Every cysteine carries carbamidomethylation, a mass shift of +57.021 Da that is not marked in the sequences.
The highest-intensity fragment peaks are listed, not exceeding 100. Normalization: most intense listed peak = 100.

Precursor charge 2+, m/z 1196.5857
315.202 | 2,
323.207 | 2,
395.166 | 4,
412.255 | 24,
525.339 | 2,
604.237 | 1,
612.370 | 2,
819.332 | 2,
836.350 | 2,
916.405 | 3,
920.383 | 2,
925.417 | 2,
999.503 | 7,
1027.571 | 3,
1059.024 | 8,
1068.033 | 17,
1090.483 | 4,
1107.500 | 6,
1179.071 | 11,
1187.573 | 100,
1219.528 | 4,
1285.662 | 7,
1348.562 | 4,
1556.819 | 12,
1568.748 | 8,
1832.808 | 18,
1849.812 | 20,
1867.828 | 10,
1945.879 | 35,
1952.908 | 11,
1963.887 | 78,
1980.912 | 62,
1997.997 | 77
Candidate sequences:
1. QEHPESQTGIEESTNLSLPPKA	high
Modified residues: none; Bonds covered: 9 of 21; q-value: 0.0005; From protein: Nucleic acid binding protein (LOC102601596, M1CKN2); Location: 319-340; Taxon: Solanum tuberosum; Precursor neutral mass: 2391.157 Da
Fragment matches:
315.202: y3
412.255: y4
525.339: y5
612.370: y6
1027.571: y10
1285.662: y12
1556.819: y15
1997.997: y19
999.503: y19++
1068.033: y20++
395.166: b3
836.350: b7
1107.500: b10
1867.828: b17
1980.912: b18
1059.024: y20-H2O++
604.237: b5-NH3
819.332: b7-NH3
1090.483: b10-NH3
1219.528: b11-NH3
1348.562: b12-NH3
1849.812: b17-H2O
925.417: b17-H2O++
1963.887: b18-NH3
1952.908: a18
1187.573: precursor-H2O++
323.207: internal PPK

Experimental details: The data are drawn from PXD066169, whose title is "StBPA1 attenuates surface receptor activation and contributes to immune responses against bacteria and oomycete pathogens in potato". Sample organism: Solanum tuberosum. The protease here was trypsin. Spectra from Q Exactive.